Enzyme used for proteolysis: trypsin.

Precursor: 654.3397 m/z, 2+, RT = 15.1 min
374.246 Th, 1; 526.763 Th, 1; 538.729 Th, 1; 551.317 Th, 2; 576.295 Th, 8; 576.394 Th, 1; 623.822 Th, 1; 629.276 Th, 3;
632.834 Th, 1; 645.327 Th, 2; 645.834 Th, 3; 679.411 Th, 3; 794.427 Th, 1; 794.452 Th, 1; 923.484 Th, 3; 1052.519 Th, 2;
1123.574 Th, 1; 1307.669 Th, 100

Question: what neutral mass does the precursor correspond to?
Neutral mass = 2 × (m/z − 1.00728) = 1306.665 Da.

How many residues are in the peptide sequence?
Number of residues: 12.

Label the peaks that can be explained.
551.317 = y5, 679.411 = y6, 794.452 = y7, 923.484 = y8, 1052.519 = y9, 526.763 = y9^2, 576.295 = y10^2, 629.276 = b6, 645.834 = parent-NH3^2

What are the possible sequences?
#1 GVVEEDKAYGLK	0.99

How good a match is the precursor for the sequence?
The m/z calculates to 654.3457, so the error is -9.2 ppm.